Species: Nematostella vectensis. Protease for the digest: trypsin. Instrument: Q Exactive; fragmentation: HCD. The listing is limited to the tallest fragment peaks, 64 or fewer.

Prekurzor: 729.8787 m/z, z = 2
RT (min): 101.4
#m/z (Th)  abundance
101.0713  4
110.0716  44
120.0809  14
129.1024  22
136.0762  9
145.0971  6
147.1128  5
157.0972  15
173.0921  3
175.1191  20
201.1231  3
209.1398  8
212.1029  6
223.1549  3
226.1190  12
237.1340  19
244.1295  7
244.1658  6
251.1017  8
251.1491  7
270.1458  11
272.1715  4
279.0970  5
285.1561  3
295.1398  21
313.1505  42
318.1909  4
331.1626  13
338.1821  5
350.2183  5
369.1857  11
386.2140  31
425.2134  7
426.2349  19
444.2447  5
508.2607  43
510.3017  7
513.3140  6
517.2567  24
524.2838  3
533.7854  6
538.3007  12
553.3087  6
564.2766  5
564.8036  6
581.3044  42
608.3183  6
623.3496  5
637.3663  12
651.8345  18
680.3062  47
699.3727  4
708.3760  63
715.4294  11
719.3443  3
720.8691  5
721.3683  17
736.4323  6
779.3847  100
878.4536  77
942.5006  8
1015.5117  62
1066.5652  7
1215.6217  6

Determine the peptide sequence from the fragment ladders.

Precursor: m/z 729.8787; charge: 2+; neutral mass: 1457.743 Da.

We read the y series from the C-terminus, starting from water plus a proton (19.018):
y1 175.1191: +156.1013 = R
y3 386.2140: +211.0949 = a gap that fits N + P (order open)
y4 517.2567: +131.0427 = M
y6 779.3847: +262.1280 = a gap that fits V + Y (order open)
y7 878.4536: +99.0689 = V
y8 1015.5117: +137.0581 = H
y10 1215.6217: +200.1100 = a gap that fits L/I + S, or T + V (order open)
Gap from the last y ion to MH+: 243.13 = a gap that fits D + K, or R + S (order open)

b ladder, starting at 1.007 for a proton, read from the N-terminus:
b 157.0972: +156.0899 = a gap that fits R, or G + V (order open)
b 244.1295: +87.0323 = S
b 331.1626: +87.0331 = S
b 444.2447: +113.0821 = L/I
b 581.3044: +137.0597 = H
b 942.5006: +361.1962 = a gap, not read here

What the steps support is [gap 156.0899]SSLHV[gap 262.1280]M[gap 211.0949]R; they leave the rest open. Each L may be isoleucine.

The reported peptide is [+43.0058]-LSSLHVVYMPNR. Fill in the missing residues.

Gap 156.0899 -> [+43.0058]-L (156.090)
Gap 262.1280 -> VY (262.132)
Gap 211.0949 -> PN (211.096)
Whole peptide: calculated 1457.745 Da, measured 1457.743.

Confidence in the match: 90%
Ions assigned: {"779.3847": "y6+", "878.4536": "y7+", "1015.5117": "y8+", "110.0716": "imm H", "508.2607": "y8++", "313.1505": "b3-H2O+", "581.3044": "b5+", "386.2140": "y3+", "517.2567": "y4+", "129.1024": "a1+", "175.1191": "y1+", "237.1340": "internal-HV", "426.2349": "b4-H2O+", "651.8345": "y11++", "721.3683": "parent-NH3++", "157.0972": "b1+", "331.1626": "b3+", "226.1190": "b2-H2O+", "369.1857": "y3-NH3+", "136.0762": "imm Y", "209.1398": "internal-HV-CO", "942.5006": "b8+", "425.2134": "internal-SSLH", "244.1295": "b2+", "251.1491": "internal-LH", "553.3087": "a5+", "608.3183": "y10++", "1215.6217": "y10+", "564.8036": "y9++", "212.1029": "internal-PN", "444.2447": "b4+", "720.8691": "parent-H2O++", "350.2183": "internal-LHV", "338.1821": "internal-SLH", "223.1549": "internal-LH-CO", "201.1231": "internal-SL"}